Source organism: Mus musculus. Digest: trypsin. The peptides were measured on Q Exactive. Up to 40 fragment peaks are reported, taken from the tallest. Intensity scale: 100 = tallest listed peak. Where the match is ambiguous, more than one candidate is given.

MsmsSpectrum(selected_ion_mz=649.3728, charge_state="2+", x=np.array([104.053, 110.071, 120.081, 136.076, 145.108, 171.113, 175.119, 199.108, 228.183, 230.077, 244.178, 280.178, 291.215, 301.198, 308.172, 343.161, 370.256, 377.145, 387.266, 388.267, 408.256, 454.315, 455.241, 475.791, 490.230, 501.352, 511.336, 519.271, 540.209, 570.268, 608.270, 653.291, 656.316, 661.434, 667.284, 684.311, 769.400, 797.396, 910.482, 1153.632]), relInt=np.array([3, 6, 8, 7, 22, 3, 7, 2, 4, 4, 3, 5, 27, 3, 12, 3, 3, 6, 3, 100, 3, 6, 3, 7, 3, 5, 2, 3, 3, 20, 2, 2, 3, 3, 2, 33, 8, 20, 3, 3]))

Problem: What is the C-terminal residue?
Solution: It is lysine (K).

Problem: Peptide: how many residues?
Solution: Residues: 8.

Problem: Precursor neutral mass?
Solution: Using (m/z − 1.00728) × 2, the mass is 1296.731 Da.

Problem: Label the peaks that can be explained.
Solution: y1 +K[iTRAQ4plex] at 291.215, y2 +P at 388.267, y3 +I at 501.352, b1 +[iTRAQ4plex]-Y at 308.172, b2 +F at 455.241, b3 +D at 570.268, b4 +N at 684.311, b5 +L at 797.396, b6 +I at 910.482, y2-H2O at 370.256, b4-NH3 at 667.284, a1 at 280.178, a4 at 656.316, a5 at 769.400, DN internal at 230.077, DNL internal at 343.161, FDN internal at 377.145, FDNL internal at 490.230, immonium F at 120.081, immonium Y at 136.076, intact tag at 145.108

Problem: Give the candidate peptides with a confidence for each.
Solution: [iTRAQ4plex]-YFDNLIPK[iTRAQ4plex] 99%

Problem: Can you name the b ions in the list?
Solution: b1, b2, b3, b4, b5 and b6.